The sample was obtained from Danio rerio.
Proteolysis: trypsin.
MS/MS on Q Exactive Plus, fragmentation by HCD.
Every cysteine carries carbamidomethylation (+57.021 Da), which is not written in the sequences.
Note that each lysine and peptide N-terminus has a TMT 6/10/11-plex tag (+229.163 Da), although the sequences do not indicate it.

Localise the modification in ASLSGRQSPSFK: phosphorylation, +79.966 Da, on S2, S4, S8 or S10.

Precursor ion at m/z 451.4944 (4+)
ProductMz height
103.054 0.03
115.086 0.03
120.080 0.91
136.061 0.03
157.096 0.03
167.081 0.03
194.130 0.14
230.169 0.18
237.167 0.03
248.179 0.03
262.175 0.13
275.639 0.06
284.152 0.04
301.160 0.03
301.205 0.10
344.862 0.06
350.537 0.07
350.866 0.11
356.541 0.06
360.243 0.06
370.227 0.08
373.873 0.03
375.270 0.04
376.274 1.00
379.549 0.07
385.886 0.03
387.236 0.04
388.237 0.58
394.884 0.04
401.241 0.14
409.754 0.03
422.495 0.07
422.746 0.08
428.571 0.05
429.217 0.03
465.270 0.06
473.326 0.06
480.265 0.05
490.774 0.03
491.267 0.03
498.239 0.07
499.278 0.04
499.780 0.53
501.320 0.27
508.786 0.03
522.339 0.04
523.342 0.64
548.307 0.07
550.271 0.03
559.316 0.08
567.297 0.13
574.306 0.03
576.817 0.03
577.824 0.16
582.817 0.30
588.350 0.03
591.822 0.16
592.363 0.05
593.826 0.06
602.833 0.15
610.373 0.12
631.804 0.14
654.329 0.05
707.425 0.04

Fits S8, not S10: y(3) at 610.373 and y(4) at 707.425. What is seen for b(6)^2 at 401.241, b(7)^2 at 465.270 and b(4) at 588.350 fits S8 and does not fit S4. b(2) at 388.237, b(6)^2 at 401.241 and b(3) at 501.320 can be explained by S8 but not by S2. Site assignment: S8 (ASLSGRQS(+79.97)PSFK).

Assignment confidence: high, 99%
Matched peaks: 120.08 = immonium F, 230.17 = cleaved tag, 262.18 = y(2)^2, 301.16 = internal SGR, 301.21 = b(1), 360.24 = a(2), 370.23 = b(2)-H2O, 376.27 = y(1), 388.24 = b(2), 401.24 = b(6)^2, 429.22 = internal SGRQ, 465.27 = b(7)^2, 473.33 = a(3), 499.78 = b(8)-H3PO4^2, 501.32 = b(3), 523.34 = y(2), 548.31 = b(9)-H3PO4^2, 559.32 = y(8)-H3PO4^2, 588.35 = b(4), 591.82 = b(10)-H3PO4^2, 592.36 = y(3)-H2O, 602.83 = y(9)-H3PO4^2, 610.37 = y(3), 631.80 = b(10)-H2O^2, 707.43 = y(4)